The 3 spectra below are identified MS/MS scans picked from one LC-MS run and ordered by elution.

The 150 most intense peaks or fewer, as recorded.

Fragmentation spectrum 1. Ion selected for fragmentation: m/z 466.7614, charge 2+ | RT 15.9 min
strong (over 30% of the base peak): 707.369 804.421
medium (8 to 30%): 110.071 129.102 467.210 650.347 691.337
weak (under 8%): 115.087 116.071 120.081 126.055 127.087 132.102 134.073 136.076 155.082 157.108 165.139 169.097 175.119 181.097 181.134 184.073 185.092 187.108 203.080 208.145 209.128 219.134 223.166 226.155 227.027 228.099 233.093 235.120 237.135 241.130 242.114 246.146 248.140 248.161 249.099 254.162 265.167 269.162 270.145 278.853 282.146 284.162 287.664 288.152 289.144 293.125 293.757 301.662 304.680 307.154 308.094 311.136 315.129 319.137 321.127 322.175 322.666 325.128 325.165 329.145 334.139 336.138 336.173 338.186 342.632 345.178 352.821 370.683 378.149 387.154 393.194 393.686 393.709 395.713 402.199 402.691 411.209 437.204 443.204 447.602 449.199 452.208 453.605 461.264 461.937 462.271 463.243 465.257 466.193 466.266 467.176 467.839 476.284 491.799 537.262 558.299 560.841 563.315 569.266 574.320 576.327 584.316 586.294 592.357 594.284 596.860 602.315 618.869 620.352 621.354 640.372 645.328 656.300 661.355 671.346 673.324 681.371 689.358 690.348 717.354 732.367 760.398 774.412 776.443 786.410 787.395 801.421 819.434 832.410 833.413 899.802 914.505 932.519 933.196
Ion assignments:
132.102 → y1
219.134 → y2
476.284 → y4
563.315 → y5
650.347 → y6
707.369 → y7
804.421 → y8
226.155 → b2
801.421 → b8
689.358 → y7-H2O
690.348 → y7-NH3
786.410 → y8-H2O
787.395 → y8-NH3
393.709 → y8-H2O++
208.145 → b2-H2O
209.128 → b2-NH3
265.167 → b3-H2O
932.519 → parent
127.087 → internal PG-CO
155.082 → internal PG
242.114 → internal PGS
329.145 → internal PGSS
586.294 → internal PGSSTR
Interpretation: KPGSSTRSL [99%]
Source protein: AP-4 complex accessory subunit RUSC1 (RUSC1, Q9BVN2) | Position in protein: 568-576

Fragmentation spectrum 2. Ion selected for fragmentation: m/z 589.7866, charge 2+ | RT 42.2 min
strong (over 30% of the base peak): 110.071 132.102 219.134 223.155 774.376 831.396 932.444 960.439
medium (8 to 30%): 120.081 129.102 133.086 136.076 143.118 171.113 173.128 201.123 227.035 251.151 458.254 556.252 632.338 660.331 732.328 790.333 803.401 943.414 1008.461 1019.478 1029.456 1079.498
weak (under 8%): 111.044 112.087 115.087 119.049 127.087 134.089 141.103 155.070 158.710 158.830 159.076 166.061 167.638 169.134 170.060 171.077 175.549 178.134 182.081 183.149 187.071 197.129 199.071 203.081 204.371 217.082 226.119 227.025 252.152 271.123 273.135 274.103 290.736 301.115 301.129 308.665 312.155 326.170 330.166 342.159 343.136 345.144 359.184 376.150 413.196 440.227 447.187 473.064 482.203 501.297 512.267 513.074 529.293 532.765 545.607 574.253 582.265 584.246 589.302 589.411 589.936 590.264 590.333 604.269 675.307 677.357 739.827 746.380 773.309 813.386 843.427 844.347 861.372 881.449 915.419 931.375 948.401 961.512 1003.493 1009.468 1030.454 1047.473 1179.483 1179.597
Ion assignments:
132.102 → y1
219.134 → y2
1008.461 → y9
1079.498 → y10
171.113 → b2
458.254 → b4
529.293 → b5
660.331 → b6
774.376 → b7
831.396 → b8
960.439 → b9
1047.473 → b10
201.123 → y2-H2O
330.166 → y3-H2O
512.267 → b5-NH3
813.386 → b8-H2O
943.414 → b9-NH3
1029.456 → b10-H2O
143.118 → a2
501.297 → a5
632.338 → a6
746.380 → a7
803.401 → a8
932.444 → a9
1019.478 → a10
274.103 → internal GES
301.115 → internal NGE
359.184 → internal AMR
112.087 → imm(R-NH3)
1009.468 → y9 13C
1030.454 → b10-H2O 13C
Interpretation: VAMRAMNGESL [99%]
Source protein: RNA-binding protein 3 (RBM3, P98179) | Position in protein: 62-72

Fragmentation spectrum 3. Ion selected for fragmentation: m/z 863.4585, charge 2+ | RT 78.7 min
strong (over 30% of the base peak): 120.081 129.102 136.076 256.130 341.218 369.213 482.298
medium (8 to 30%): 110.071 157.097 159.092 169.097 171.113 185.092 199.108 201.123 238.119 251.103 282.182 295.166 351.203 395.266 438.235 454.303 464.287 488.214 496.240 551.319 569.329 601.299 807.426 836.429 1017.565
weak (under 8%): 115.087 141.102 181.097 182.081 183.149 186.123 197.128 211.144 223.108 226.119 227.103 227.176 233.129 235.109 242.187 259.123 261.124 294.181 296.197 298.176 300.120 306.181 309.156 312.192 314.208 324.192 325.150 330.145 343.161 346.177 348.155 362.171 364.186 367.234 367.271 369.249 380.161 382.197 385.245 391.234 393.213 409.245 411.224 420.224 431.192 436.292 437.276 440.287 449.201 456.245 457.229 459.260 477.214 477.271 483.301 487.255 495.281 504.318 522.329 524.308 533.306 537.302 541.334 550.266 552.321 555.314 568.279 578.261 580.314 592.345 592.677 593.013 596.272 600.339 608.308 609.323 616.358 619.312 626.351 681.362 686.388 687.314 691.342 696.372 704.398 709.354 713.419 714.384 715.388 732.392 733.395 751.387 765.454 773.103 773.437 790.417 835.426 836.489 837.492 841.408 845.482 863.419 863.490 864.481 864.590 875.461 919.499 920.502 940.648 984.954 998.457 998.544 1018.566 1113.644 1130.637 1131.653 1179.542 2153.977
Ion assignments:
182.081 → y1
496.240 → y4
609.323 → y5
807.426 → y7
1017.565 → y9
1130.637 → y10
199.108 → b2
362.171 → b3
449.201 → b4
596.272 → b5
709.354 → b6
919.499 → b8
235.109 → y2-H2O
181.097 → b2-H2O
431.192 → b4-H2O
578.261 → b5-H2O
691.342 → b6-H2O
171.113 → a2
568.279 → a5
681.362 → a6
120.081 → imm(F)
136.076 → imm(Y)
920.502 → b8 13C
1018.566 → y9 13C
Interpretation: TPYSFLPLPTIKDAY [99%]
Source protein: Basement membrane-specific heparan sulfate proteoglycan core protein (HSPG2, P98160) | Position in protein: 3669-3683

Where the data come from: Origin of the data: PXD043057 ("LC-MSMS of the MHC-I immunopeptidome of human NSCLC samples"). Sample source (organism): Homo sapiens. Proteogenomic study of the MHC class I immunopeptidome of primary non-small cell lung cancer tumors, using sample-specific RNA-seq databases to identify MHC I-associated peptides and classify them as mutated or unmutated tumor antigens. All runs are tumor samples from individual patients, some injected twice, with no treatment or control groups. Sample conditions: material: lung tumor tissue; clinical group: non-small cell lung carcinoma; extract: MHC class I immunoprecipitation (W6/32), eluted peptides. No protease step here; the peptides were measured undigested. Spectra were acquired on orbitrap.